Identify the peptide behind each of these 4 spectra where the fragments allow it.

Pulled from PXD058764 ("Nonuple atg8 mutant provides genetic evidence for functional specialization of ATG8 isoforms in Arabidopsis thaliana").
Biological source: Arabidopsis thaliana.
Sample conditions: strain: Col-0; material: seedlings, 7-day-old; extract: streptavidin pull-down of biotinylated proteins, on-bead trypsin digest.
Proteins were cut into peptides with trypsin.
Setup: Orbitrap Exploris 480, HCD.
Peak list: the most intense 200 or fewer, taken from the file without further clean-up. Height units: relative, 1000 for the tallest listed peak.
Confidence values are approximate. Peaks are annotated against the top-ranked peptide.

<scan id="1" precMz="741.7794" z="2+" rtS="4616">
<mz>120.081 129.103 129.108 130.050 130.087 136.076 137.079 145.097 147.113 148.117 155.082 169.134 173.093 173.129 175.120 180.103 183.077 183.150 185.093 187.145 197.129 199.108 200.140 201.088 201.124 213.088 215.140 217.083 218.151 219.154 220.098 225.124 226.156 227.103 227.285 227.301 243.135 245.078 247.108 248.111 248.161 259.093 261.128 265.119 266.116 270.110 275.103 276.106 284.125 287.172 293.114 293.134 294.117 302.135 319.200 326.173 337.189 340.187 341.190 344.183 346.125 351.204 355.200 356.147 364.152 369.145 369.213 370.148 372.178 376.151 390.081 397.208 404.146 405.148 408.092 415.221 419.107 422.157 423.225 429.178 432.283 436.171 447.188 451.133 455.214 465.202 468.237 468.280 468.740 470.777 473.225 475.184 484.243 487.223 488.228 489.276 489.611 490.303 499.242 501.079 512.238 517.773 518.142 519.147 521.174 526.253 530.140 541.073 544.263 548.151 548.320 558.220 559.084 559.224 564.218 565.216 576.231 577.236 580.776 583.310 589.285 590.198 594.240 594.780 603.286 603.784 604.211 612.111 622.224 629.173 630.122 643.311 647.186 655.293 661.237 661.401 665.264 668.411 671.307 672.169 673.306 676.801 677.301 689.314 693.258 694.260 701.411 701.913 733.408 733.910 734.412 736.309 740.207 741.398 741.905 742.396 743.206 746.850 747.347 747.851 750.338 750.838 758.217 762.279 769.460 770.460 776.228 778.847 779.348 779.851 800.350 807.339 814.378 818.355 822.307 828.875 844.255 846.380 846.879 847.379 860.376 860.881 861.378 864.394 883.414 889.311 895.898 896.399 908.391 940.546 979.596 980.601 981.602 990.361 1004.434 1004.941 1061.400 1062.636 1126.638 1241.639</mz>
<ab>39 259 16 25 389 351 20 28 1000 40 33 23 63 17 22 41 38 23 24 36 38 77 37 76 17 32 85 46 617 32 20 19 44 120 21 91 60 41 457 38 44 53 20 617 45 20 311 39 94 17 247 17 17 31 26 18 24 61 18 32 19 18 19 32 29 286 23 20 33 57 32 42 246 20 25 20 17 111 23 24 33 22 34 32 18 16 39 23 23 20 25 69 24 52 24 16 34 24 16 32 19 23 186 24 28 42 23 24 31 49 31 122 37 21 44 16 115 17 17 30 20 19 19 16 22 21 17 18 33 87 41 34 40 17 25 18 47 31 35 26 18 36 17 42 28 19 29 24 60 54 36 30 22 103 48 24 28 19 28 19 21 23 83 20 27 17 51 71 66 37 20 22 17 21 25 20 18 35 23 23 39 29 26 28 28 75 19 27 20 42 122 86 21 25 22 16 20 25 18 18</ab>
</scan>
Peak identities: y(1)-H2O (129.10), y(1)-NH3 (130.09), immonium Y (136.08), immonium Y 13C (137.08), internal-AT-CO (145.10), y(1) (147.11), y(1) 13C (148.12), internal-AT-H2O (155.08), internal-AT (173.09), internal-EA-H2O (183.08), internal-TL-CO (187.15), internal-TL-H2O (197.13), y(2)-H2O (200.14), internal-EA (201.09), y(2)-NH3 (201.12), internal-TL (215.14), y(2) (218.15), y(2) 13C (219.15), internal-LE-H2O (225.12), internal-LE (243.14), internal-EE (259.09), a(2) (265.12), b(2)-H2O (275.10), b(2)-H2O 13C (276.11), internal-EAT-H2O (284.13), b(2) (293.11), b(2) 13C (294.12), internal-EAT (302.14), internal-TLE-H2O (326.17), internal-TLE (344.18), internal-YEA (364.15), y(3) (369.15), y(3) 13C (370.15), internal-LEE (372.18), internal-EEC(mmts)-H2O (390.08), b(3)-H2O (404.15), b(3)-H2O 13C (405.15), internal-EEC(mmts) (408.09), internal-EATL (415.22), b(3) (422.16), internal-YEAT (465.20), internal-TLEE (473.23), b(4)-H2O (475.18), internal-EC(mmts)C(triox)A (501.08), y(4) (518.14), y(4) 13C (519.15), internal-LEEC(mmts) (521.17), internal-EEC(mmts)C(triox) (559.08), b(5)-H2O (576.23), b(5)-H2O 13C (577.24), b(5) (594.24), y(5)-H2O (629.17), y(5) (647.19), b(6)-H2O (689.31), y(6)-H2O (758.22), y(6) (776.23), b(7)-H2O (818.36), y(7) (889.31), y(8) (990.36), y(9) (1061.40)
Top hit: EYEATLEEC(mmts)C(triox)AK - 0.90
PTMs: methylthio (MMTS) blocking on C9 and trioxidation on C10 | Calculated mass: 1481.5360 Da | Mass error: +5.5 ppm | Backbone bonds with an ion: 10 of 11 | Order not fixed by the main ion series: E1-Y2

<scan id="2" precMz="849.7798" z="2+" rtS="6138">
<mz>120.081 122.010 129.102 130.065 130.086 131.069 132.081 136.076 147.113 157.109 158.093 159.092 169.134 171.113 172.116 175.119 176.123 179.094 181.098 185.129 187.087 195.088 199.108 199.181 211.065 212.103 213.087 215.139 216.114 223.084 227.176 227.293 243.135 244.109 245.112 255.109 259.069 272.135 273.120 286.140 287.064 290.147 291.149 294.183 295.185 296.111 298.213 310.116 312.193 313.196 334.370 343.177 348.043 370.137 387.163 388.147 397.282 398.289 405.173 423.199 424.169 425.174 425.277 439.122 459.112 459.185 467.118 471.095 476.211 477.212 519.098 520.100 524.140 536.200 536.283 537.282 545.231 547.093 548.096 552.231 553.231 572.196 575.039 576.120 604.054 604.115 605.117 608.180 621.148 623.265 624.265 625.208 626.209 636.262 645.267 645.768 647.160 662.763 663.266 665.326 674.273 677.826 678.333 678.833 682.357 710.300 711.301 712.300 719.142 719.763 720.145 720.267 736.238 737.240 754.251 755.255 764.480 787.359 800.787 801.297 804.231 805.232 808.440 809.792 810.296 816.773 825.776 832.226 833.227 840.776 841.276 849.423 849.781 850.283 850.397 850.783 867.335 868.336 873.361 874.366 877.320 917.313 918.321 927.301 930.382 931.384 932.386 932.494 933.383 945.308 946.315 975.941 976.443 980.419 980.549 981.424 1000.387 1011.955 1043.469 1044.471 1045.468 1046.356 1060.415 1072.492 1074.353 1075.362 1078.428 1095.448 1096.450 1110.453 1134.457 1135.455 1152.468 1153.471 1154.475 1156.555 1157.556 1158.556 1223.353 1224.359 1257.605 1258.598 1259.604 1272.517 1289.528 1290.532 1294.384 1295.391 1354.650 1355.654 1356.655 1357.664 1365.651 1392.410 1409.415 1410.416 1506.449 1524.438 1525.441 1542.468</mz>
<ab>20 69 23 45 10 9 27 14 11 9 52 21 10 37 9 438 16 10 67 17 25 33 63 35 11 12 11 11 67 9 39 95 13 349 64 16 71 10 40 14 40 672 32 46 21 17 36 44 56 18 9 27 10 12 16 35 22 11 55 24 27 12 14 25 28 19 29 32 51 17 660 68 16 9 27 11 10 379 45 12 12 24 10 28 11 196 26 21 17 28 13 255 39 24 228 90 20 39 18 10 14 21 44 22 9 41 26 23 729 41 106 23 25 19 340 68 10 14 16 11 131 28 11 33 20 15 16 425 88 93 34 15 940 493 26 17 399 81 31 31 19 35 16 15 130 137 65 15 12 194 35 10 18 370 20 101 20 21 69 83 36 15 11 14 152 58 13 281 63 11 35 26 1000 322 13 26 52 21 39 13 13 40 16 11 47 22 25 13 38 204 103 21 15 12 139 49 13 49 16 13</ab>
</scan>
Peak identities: y(1)-H2O (157.11), y(1)-NH3 (158.09), y(1) (175.12), y(1) 13C (176.12), internal-HG (195.09), internal-LL-CO (199.18), internal-LE-CO (215.14), internal-LL (227.18), internal-LE (243.14), internal-C(mmts)H-CO (259.07), y(2)-H2O (272.14), y(2)-NH3 (273.12), internal-GDL (286.14), internal-C(mmts)H (287.06), y(2) (290.15), y(2) 13C (291.15), internal-HGD (310.12), y(3)-H2O (387.16), y(3)-NH3 (388.15), y(3) (405.17), internal-HGDL (423.20), internal-C(mmts)HGD (459.11), y(4)-NH3 (459.19), y(4) (476.21), y(4) 13C (477.21), a(4) (519.10), a(4) 13C (520.10), b(4) (547.09), b(4) 13C (548.10), a(5) (576.12), b(5) (604.12), b(5) 13C (605.12), y(5)-NH3 (608.18), y(5) (625.21), y(5) 13C (626.21), y(11)-H2O++ (636.26), y(11)++ (645.27), y(11)++ 13C (645.77), b(6) (719.14), y(12)++ (719.76), b(6) 13C (720.15), y(12)++ 13C (720.27), y(6)-H2O (736.24), y(6)-H2O 13C (737.24), y(6) (754.25), y(6) 13C (755.26), a(7) (804.23), a(7) 13C (805.23), b(7) (832.23), b(7) 13C (833.23), precursor-H2O++ (840.78), precursor-H2O++ 13C (841.28), precursor++ (849.78), precursor++ 13C (850.28), precursor++ 13C2 (850.78), y(7) (867.34), y(7) 13C (868.34), a(8) (917.31), a(8) 13C (918.32), b(8)-H2O (927.30), b(8) (945.31), b(8) 13C (946.32), y(8) (980.42), y(8) 13C (981.42), a(9) (1046.36), b(9) (1074.35), b(9) 13C (1075.36), y(9)-NH3 (1078.43), y(9) (1095.45), y(9) 13C (1096.45), y(10)-H2O (1134.46), y(10)-H2O 13C (1135.46), y(10) (1152.47), y(10) 13C (1153.47), y(10) 13C2 (1154.48), b(10) (1223.35), b(10) 13C (1224.36), y(11) (1289.53), y(11) 13C (1290.53), b(11) (1294.38), b(11) 13C (1295.39), b(12) (1409.42), b(12) 13C (1410.42), b(13) (1524.44), b(13) 13C (1525.44)
Top hit: (pyro)-EC(mmts)C(mmts)HGDLLEC(mmts)ADDR - 0.90
PTMs: cyclisation to pyroglutamate on the N-terminus, methylthio (MMTS) blocking on C2, methylthio (MMTS) blocking on C3 and methylthio (MMTS) blocking on C10 | Calculated mass: 1697.5435 Da | Mass error: +0.9 ppm | Backbone bonds with an ion: 12 of 13 | Order not fixed by the main ion series: E1-C2

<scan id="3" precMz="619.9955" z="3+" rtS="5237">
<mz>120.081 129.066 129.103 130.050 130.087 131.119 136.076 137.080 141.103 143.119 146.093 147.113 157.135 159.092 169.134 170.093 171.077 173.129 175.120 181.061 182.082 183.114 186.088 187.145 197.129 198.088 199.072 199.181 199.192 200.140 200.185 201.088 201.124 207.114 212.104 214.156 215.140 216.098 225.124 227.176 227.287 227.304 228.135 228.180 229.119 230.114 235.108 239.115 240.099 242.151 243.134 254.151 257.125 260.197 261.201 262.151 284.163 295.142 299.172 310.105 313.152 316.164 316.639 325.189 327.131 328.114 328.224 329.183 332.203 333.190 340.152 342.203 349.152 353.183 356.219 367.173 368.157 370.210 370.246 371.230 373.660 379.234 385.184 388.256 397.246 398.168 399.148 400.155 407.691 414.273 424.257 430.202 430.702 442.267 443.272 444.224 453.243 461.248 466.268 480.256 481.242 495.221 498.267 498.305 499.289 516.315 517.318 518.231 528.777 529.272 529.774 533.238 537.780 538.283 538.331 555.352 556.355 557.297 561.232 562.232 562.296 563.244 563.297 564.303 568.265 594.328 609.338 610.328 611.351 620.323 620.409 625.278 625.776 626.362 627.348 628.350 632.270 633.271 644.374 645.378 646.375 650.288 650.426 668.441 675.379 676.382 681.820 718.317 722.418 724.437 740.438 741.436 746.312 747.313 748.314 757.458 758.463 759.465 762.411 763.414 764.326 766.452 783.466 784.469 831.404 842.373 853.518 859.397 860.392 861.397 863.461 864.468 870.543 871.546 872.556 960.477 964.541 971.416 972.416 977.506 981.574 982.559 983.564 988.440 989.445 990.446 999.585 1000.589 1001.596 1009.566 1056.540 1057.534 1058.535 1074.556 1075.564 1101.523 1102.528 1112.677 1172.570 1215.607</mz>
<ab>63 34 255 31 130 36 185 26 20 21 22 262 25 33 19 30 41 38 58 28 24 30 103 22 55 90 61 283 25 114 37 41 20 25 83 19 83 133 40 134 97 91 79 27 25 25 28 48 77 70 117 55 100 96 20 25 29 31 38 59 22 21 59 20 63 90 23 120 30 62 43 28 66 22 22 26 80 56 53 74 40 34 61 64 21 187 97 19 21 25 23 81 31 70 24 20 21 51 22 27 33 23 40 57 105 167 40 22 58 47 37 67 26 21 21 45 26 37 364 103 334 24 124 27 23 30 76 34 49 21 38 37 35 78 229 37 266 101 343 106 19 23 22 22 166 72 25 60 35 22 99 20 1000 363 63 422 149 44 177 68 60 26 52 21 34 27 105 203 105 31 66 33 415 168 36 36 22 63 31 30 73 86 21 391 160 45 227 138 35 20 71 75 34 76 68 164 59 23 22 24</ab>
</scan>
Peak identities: y(1)-H2O (129.10), y(1)-NH3 (130.09), immonium Y (136.08), immonium Y 13C (137.08), y(1) (147.11), internal-AN (186.09), b(2)-H2O (198.09), b(2)-NH3 (199.07), internal-LL-CO (199.18), internal-NI-CO (200.14), internal-LL-CO 13C (200.19), internal-AY-CO (207.11), internal-LQ-CO (214.16), internal-IE-CO (215.14), b(2) (216.10), internal-IE-H2O (225.12), internal-LL (227.18), internal-NI (228.14), internal-AY (235.11), internal-LQ (242.15), internal-IE (243.13), internal-QQ (257.13), y(2) (260.20), y(2) 13C (261.20), internal-ANI (299.17), b(3)-NH3 (310.11), b(3) (327.13), internal-YAN (349.15), internal-IEL (356.22), internal-LQQ (370.21), y(3)-H2O (370.25), y(3)-NH3 (371.23), y(6)++ (379.23), internal-QQQ (385.18), y(3) (388.26), b(4) (398.17), internal-LQQQ (498.27), y(4)-H2O (498.31), y(4)-NH3 (499.29), y(4) (516.32), y(4) 13C (517.32), a(5) (533.24), b(5) (561.23), b(5) 13C (562.23), y(5)-NH3 (627.35), y(5)-NH3 13C (628.35), b(6) (632.27), b(6) 13C (633.27), y(5) (644.37), y(5) 13C (645.38), a(7) (718.32), y(6)-NH3 (740.44), y(6)-NH3 13C (741.44), b(7) (746.31), b(7) 13C (747.31), b(7) 13C2 (748.31), y(6) (757.46), y(6) 13C (758.46), y(6) 13C2 (759.47), a(8) (831.40), b(8)-NH3 (842.37), y(7)-NH3 (853.52), b(8) (859.40), y(7) (870.54), y(7) 13C (871.55), y(7) 13C2 (872.56), b(9)-NH3 (971.42), b(9)-NH3 13C (972.42), y(8)-H2O (981.57), y(8)-NH3 (982.56), y(8)-NH3 13C (983.56), b(9) (988.44), b(9) 13C (989.45), b(9) 13C2 (990.45), y(8) (999.59), y(8) 13C (1000.59), y(8) 13C2 (1001.60), b(10) (1101.52), b(10) 13C (1102.53), y(9) (1112.68)
Top hit: QSE(-h2o)AYANIELLQQQIK - 0.25; else QSEAYANIE(-h2o)LLQQQIK - 0.05; else none of these - 0.70
The peaks do not settle the modification site.

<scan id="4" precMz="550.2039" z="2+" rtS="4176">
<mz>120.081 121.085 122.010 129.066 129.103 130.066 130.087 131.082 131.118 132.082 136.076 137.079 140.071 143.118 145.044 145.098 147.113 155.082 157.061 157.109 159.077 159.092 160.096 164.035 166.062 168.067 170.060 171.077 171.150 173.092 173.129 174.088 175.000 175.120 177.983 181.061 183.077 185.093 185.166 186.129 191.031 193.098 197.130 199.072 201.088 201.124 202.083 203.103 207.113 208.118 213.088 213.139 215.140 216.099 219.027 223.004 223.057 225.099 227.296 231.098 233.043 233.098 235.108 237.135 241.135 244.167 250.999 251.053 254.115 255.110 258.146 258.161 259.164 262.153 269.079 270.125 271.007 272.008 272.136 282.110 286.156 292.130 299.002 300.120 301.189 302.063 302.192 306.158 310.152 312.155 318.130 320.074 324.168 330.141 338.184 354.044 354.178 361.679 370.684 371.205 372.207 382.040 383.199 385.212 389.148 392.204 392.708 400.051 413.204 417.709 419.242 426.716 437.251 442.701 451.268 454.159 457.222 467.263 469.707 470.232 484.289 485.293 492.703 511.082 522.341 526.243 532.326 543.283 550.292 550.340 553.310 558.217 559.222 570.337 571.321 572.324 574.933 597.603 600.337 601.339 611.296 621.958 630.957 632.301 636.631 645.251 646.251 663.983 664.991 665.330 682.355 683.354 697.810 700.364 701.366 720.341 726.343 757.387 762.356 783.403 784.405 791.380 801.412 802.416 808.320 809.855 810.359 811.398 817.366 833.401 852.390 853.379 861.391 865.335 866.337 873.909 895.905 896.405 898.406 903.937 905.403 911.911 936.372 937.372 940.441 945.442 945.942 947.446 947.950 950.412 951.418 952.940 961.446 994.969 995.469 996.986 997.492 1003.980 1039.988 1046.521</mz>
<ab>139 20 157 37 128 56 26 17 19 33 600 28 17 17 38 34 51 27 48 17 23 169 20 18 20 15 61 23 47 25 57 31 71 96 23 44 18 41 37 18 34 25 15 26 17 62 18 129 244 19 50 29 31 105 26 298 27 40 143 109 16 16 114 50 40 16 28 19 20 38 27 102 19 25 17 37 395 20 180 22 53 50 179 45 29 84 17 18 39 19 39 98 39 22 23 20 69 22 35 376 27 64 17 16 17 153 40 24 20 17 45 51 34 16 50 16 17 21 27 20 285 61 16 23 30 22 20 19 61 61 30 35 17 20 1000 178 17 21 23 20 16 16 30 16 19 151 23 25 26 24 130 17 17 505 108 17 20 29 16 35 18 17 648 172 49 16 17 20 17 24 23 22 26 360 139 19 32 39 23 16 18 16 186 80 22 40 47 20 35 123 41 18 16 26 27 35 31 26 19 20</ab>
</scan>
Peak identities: a(1) (122.01), y(1)-H2O (157.11), internal-SL-CO (173.13), y(1) (175.12), internal-SL (201.12), internal-TE-CO (203.10), internal-TE-H2O (213.09), internal-C(mmts)T-CO (223.06), internal-TE (231.10), internal-C(mmts)T-H2O (233.04), internal-C(mmts)T (251.05), y(2)-NH3 (255.11), a(2) (271.01), a(2) 13C (272.01), y(2) (272.14), b(2) (299.00), internal-TES-H2O (300.12), internal-TES (318.13), y(3)-NH3 (354.18), y(3) (371.21), y(3) 13C (372.21), b(3)-H2O (382.04), y(7)-H2O++ (392.20), y(7)-H2O++ 13C (392.71), b(3) (400.05), y(4)-NH3 (467.26), y(4) (484.29), y(4) 13C (485.29), b(4)-H2O (511.08), y(5)-H2O (553.31), y(5) (571.32), y(5) 13C (572.32), y(6)-H2O (682.36), y(6)-H2O 13C (683.35), y(6) (700.36), y(6) 13C (701.37), y(7)-H2O (783.40), y(7)-H2O 13C (784.41), y(7) (801.41), y(7) 13C (802.42), y(8) (950.41), y(8) 13C (951.42)
Top hit: C(mmts)C(mmts)TESLVN(-nh3)R - 0.75; else none of these - 0.25